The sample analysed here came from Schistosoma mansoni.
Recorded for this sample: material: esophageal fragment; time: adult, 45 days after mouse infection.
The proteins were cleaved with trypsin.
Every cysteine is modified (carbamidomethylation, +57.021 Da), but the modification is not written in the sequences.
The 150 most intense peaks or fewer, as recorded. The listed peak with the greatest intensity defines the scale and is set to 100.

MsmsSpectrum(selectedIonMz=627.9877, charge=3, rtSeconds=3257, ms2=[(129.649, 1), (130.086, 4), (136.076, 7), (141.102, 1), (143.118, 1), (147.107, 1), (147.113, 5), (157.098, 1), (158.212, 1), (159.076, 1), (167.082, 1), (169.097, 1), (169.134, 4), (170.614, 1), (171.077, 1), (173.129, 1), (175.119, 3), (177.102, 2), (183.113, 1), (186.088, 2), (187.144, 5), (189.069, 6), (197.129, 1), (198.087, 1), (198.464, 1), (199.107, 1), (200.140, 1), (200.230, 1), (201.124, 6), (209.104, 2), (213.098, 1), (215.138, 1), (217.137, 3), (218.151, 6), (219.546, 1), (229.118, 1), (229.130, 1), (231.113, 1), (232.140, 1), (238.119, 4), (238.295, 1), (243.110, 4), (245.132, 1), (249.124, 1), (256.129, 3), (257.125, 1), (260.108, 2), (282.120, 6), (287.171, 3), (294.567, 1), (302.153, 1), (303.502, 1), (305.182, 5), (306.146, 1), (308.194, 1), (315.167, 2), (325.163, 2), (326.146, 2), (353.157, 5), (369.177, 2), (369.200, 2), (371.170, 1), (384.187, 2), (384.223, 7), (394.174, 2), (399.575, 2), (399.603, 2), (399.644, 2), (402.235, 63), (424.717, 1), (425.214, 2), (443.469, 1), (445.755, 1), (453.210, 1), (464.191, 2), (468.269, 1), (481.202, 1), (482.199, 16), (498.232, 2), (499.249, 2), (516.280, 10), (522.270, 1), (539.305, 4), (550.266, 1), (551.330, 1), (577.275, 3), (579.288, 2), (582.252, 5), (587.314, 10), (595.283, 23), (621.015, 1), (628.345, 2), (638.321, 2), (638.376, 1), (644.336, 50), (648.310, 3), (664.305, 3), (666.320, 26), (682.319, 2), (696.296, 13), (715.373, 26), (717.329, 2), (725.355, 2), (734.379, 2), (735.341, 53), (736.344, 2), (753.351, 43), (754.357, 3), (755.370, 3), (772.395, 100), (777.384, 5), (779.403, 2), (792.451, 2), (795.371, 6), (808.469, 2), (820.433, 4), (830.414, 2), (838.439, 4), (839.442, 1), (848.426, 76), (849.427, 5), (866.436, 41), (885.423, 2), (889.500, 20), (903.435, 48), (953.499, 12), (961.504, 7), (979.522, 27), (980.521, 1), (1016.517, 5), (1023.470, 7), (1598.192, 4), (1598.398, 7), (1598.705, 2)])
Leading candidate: SGHAELASLLMGAGANPSAK, secure, 99%
Modifications: none
Error: -0.1 ppm
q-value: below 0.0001
Neutral mass: 1880.941 Da
Stretches of unproven order: S1-H3
Peak assignments: 772.395: y9, 848.426: b9-H2O, 402.235: y4, 735.341: b8-H2O, 644.336: y7, 903.435: y10, 753.351: b8, 866.436: b9, 979.522: b10, 715.373: y8, 666.320: b7, 595.283: b6, 482.199: b5, 516.280: y5, 587.314: y6, 384.223: y4-H2O, 961.504: b10-H2O, 189.069: int(MG), 218.151: y2, 201.124: y2-NH3, 282.120: b3, 1016.517: y11, 849.427: b9-H2O iso1, 353.157: b4, 305.182: y3, 147.113: y1, 238.119: int(PSA-H2O), 243.110: int(GAN), 838.439: a9, 130.086: y1-NH3, 577.275: b6-H2O, 287.171: y3-H2O, 256.129: int(PSA), 754.357: b8 iso1, 217.137: int(LM-CO), 648.310: b7-H2O, 755.370: y9-NH3, 209.104: int(HA), 736.344: b8-H2O iso1, 499.249: y5-NH3, 725.355: a8, 464.191: b5-H2O, 885.423: y10-H2O, 325.163: a4, 638.321: a7, 260.108: int(MGA), 186.088: int(AN), 424.717: b9-H2O++, 200.140: y2-H2O, 839.442: a9 iso1, 302.153: int(LMG), 980.521: b10 iso1, 245.132: int(LM), 159.076: int(AS), 257.125: int(GAGA)